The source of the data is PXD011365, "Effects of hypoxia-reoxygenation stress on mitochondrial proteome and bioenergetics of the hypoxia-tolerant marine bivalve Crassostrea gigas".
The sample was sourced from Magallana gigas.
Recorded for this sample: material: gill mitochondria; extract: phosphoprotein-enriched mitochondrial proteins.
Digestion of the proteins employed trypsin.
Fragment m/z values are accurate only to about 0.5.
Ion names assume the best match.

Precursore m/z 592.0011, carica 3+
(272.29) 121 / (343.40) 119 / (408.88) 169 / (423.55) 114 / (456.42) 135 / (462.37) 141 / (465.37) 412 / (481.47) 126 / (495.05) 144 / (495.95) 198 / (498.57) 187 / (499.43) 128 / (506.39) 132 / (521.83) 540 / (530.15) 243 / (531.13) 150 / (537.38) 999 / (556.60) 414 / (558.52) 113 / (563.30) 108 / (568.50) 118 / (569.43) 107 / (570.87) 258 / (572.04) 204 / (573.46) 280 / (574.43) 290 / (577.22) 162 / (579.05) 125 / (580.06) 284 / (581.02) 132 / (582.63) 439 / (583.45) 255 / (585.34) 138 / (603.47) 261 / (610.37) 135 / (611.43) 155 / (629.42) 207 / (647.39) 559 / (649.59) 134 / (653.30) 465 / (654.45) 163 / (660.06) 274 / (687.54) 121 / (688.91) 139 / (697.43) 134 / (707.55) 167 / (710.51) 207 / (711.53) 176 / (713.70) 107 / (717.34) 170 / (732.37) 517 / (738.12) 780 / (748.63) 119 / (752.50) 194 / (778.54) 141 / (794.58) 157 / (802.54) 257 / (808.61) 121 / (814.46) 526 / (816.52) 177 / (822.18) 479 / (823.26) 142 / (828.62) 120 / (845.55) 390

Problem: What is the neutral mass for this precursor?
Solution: 1772.981 Da, which is the difference m/z − 1.00728 multiplied by 3.

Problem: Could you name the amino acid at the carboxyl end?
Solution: Lysine, K.

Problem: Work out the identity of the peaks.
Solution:
y4: 456.42
y5 +F: 603.47
y6 +E: 732.37
y7 +I: 845.55
y7^2: 423.55
b4: 462.37
b7 +PQE: 816.52
b7^2: 408.88
b8^2 +I: 465.37
b9^2 +I: 521.83
b11^2 +EF: 660.06
b14^2 +PVI: 814.46

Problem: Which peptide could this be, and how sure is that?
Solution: HQPVPQEIIEFPVIK 0.99

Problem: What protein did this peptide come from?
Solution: Exonuclease domain-containing protein (A0A8W8JAT9), residues 50 to 64 (shared; other genes: 1).

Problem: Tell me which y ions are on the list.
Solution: y4, y5, y6 and y7.